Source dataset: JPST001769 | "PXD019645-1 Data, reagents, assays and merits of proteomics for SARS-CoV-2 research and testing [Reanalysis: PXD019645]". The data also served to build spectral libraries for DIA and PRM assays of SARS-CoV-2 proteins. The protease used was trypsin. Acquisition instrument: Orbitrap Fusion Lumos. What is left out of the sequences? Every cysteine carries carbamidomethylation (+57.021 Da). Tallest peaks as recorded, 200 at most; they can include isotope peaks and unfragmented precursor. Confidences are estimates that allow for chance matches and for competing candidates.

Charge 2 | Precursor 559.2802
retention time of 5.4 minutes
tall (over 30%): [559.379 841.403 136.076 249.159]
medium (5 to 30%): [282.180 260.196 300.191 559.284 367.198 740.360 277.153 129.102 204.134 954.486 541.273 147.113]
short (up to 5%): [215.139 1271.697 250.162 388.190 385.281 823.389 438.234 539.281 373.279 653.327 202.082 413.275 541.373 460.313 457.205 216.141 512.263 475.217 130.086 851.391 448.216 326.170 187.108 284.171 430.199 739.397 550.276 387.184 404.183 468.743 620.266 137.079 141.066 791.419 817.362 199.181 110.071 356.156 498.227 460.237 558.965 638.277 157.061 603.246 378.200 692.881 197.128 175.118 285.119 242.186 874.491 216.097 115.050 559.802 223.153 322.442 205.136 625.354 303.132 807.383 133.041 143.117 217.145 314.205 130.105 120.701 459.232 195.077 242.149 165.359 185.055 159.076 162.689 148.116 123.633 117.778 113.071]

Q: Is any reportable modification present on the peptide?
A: No modifications to list.

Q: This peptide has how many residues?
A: 10 residues in total.

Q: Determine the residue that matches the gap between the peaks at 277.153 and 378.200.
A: The distance between the peaks is 101.047, which fits the residue mass of threonine (T), 101.048.

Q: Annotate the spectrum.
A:
y1 +K 147.113
y2 +G 204.134
y3 +Y 367.198
y4 +A 438.234
y5 +T 539.281
y6 +N 653.327
y7 +S 740.360
y8 +T 841.403
y9 +L 954.486
b2 +YL 277.153
b3 +T 378.200
y1-H2O 129.102
y1-NH3 130.086
y2-NH3 187.108
y8-H2O 823.389
y9-H2O^2 468.743
a2 249.159
parent-H2O^2 550.276
internal LT-H2O 197.128
internal SN 202.082
internal LT 215.139
internal NT 216.097
internal TSN-H2O 285.119
internal TSN 303.132
Imm-Y 136.076
y1-H2O M+1 130.105
Imm-Y M+1 137.079
y1 M+1 148.116
y2 M+1 205.136
a2 M+1 250.162

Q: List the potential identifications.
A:
1. YLTSNTAYGK: very high

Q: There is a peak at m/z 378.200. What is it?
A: The peak at m/z 378.200 comes from b3, that is, the first 3 residues (YLT), charge 1+.

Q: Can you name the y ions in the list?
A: y1, y2, y3, y4, y5, y6, y7, y8 and y9.

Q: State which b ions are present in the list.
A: b2 and b3.

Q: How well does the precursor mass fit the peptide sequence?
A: The m/z calculates to 559.2798, so the error is +0.6 ppm.